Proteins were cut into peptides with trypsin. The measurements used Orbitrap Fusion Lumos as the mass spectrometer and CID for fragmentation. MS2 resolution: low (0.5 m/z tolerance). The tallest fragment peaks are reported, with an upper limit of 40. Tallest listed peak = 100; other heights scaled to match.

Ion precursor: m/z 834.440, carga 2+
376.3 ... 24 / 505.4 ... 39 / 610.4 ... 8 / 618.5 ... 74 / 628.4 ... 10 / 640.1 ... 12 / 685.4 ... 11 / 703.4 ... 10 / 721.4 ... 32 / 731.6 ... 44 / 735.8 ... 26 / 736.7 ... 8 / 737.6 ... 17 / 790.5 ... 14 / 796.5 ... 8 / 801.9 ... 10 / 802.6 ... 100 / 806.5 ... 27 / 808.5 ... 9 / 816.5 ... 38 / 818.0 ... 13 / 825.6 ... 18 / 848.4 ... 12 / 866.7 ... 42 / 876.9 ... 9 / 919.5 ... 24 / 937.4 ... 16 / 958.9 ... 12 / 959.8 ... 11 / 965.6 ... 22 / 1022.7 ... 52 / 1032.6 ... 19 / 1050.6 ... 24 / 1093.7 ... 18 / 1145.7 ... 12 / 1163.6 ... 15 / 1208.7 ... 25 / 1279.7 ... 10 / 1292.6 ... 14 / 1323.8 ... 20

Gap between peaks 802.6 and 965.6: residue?
The residue mass of tyrosine (Y) is 163.1, which matches the gap of 163.0.

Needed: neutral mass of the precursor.
The expression (m/z − 1.00728) × 2 evaluates to 1666.865 Da.

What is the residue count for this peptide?
14 amino acid residues.

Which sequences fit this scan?
ESATADAGYAILEK(tmt) (99%)

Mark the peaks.
- 376.3: y1
- 505.4: y2
- 618.5: y3
- 731.6: y4
- 802.6: y5
- 965.6: y6
- 1022.7: y7
- 1093.7: y8
- 1208.7: y9
- 1279.7: y10
- 703.4: b8
- 937.4: b10
- 1050.6: b11
- 1163.6: b12
- 1292.6: b13
- 628.4: b7-H2O
- 685.4: b8-H2O
- 848.4: b9-H2O
- 919.5: b10-H2O
- 1032.6: b11-H2O
- 1145.7: b12-H2O
- 825.6: prec-H2O++

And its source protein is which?
RNA-binding protein 10 (RBM10, P98175), residues 686 to 699.

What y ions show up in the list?
y1, y2, y3, y4, y5, y6, y7, y8, y9 and y10.